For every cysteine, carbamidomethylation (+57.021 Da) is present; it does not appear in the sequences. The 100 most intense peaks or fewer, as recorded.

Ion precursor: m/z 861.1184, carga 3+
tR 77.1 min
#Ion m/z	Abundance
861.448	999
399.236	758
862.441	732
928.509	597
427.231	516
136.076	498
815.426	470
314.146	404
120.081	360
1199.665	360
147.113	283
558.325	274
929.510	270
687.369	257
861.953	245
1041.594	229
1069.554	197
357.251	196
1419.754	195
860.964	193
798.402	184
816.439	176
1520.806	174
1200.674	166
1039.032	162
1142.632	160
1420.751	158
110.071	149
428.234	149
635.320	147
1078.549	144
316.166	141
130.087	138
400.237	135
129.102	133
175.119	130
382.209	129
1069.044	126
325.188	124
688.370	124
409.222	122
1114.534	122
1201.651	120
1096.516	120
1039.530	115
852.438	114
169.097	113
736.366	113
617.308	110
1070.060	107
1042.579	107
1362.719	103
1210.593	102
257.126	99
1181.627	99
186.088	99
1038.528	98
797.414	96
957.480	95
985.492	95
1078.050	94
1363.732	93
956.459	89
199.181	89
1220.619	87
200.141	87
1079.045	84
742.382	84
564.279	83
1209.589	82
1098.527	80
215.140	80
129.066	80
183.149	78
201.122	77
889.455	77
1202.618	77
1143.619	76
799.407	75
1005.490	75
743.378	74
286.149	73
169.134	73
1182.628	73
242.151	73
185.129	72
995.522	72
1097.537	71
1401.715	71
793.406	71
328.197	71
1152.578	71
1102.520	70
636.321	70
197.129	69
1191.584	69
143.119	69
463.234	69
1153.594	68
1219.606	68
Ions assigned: 147.113 (y1), 357.251 (y3), 558.325 (y6), 687.369 (y7), 815.426 (y8), 928.509 (y9), 1041.594 (y10), 1142.632 (y11), 1199.665 (y12), 1362.719 (y13), 1419.754 (y14), 1520.806 (y15), 1078.050 (y21^2+), 129.066 (b2), 186.088 (b3), 257.126 (b4), 314.146 (b5), 427.231 (b6), 742.382 (b9), 889.455 (b10), 1219.606 (b14), 129.102 (y1-H2O), 130.087 (y1-NH3), 242.151 (y5-H2O^2+), 797.414 (y8-H2O), 798.402 (y8-NH3), 1401.715 (y14-H2O), 985.492 (y19-NH3^2+), 1069.044 (y21-H2O^2+), 1069.554 (y21-NH3^2+), 409.222 (b6-H2O), 286.149 (a5), 399.236 (a6), 169.097 (PA internal), 197.129 (TL-H2O internal), 215.140 (TL internal), 316.166 (PAF internal), 463.234 (PAFF internal), 564.279 (PAFFT internal), 635.320 (PAFFTA internal), 120.081 (imm(F)), 136.076 (imm(Y)), 400.237 (a6 13C), 428.234 (b6 13C), 636.321 (PAFFTA internal 13C), 688.370 (y7 13C), 743.378 (b9 13C), 799.407 (y8-NH3 13C), 929.510 (y9 13C), 1070.060 (y21-NH3^2+ 13C), 1078.549 (y21^2+ 13C), 1079.045 (y21^2+ 13C2), 1200.674 (y12 13C), 1220.619 (b14 13C), 1363.732 (y13 13C), 1420.751 (y14 13C)
Best match: AGGAGIPAFFTATGYGTLIQEGGSPIK
Reliability: 99%
Modifications: none
Chemical formula: C118H181N29O36
Precursor error: +4.2 ppm
Share of listed intensity explained: 63%
Backbone bonds with an ion: 19 of 26
Measured neutral mass: 2580.333 Da
Order not shown by the fragments: A1-G2, P7-F9, T11-A12, G22-S24, P25-I26

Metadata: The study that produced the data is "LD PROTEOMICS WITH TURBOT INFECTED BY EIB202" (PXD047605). Sample: Scophthalmus maximus. Sample details: material: liver lipid droplets; time: 48 hours post-injection; treatment: PBS injection (control). Peptides were generated by digestion with trypsin. Mass spectrometer: Q Exactive HF. Fragmentation method: HCD.